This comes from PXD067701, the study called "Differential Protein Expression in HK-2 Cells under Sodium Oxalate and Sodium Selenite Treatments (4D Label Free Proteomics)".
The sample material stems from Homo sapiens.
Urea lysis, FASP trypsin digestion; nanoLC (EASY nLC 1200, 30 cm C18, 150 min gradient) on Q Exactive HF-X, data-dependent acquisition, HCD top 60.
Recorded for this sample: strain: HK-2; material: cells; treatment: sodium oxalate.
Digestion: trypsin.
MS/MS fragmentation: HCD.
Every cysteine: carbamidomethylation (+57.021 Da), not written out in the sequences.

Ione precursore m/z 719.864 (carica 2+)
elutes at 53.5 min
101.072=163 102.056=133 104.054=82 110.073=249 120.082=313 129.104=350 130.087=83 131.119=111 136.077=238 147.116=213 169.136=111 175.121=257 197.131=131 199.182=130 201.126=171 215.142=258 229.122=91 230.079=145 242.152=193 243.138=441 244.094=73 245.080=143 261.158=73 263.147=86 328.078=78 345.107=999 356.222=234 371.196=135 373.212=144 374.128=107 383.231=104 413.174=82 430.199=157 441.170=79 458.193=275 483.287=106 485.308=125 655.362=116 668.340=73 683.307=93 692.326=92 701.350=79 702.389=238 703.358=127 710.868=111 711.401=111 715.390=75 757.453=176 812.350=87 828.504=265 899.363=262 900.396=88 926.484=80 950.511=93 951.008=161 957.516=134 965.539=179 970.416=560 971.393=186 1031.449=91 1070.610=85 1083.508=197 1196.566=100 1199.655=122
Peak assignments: 175.121 y1 +R; 683.307 y5; 812.350 y6 +E; 899.363 y7 +S; 970.416 y8 +A; 1083.508 y9 +I; 1196.566 y10 +L; 243.138 b2 +LE; 356.222 b3 +L; 215.142 a2; 710.868 p-H2O++; 102.056 E immonium; 120.082 F immonium
ID: LELIASENFCSR (very high)
Cleavages seen: 7 of 11 | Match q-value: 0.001 | From protein: Serine hydroxymethyltransferase, mitochondrial (SHMT2, P34897) | Peptide ends: one end was not made by the enzyme